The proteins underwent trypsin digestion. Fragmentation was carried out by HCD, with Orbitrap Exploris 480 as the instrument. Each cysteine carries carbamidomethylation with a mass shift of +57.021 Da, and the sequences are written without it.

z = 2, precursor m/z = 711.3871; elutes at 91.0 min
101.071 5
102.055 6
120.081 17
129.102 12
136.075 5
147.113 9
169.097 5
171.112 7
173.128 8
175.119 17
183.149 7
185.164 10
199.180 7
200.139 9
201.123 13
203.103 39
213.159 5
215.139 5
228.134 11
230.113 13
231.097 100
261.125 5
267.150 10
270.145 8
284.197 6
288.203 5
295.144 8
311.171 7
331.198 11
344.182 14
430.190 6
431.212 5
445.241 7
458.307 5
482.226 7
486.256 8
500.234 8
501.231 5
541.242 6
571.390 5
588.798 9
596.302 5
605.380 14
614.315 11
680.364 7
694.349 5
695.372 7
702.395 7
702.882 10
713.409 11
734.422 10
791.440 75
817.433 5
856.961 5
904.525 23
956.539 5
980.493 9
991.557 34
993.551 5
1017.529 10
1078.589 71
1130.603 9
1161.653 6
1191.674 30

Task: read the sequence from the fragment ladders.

For the precursor at m/z 711.3871 in charge state 2+, the neutral mass is 1420.760 Da.

y series from the C-terminal end, starting value H2O + H+ (19.018):
y1 175.119: +156.101 = R
y2 288.203: +113.084 = L/I
y4 458.307: +170.104 = a gap that fits A + V, or G + L/I (order open)
y5 605.380: +147.073 = F
y6 734.422: +129.042 = E
y7 791.440: +57.018 = G
y8 904.525: +113.085 = L/I
y9 991.557: +87.032 = S
y10 1078.589: +87.032 = S
y11 1191.674: +113.085 = L/I
What remains between the final y ion and the whole peptide (MH+)? 230.09 = a gap that fits E + T, or M + V (order open)

The b series is read from the N-terminus and starts from a proton (1.007):
b2 231.097: +230.090 = a gap that fits E + T, or M + V (order open)
b3 344.182: +113.085 = L/I
b4 431.212: +87.030 = S

So far the sequence reads [230.090]LSSLGEF[170.104]LR, with masses in place of the unread parts. L = Leu or Ile.

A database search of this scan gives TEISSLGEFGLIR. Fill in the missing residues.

230.090 Da is TE, whose residues add up to 230.090.
170.104 Da is GL, whose residues add up to 170.106.
Peptide mass: 1420.756 Da (calculated).

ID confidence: 99%
Annotation: 102.055 (E immonium), 120.081 (F immonium), 171.112 (internal LG), 173.128 (internal IS-28), 175.119 (y1), 201.123 (internal IS), 203.103 (a2), 231.097 (b2), 284.197 (internal GLI), 288.203 (y2), 344.182 (b3), 431.212 (b4), 458.307 (y4), 500.234 (b5-18), 605.380 (y5), 734.422 (y6), 791.440 (y7), 904.525 (y8), 991.557 (y9), 1078.589 (y10), 1191.674 (y11)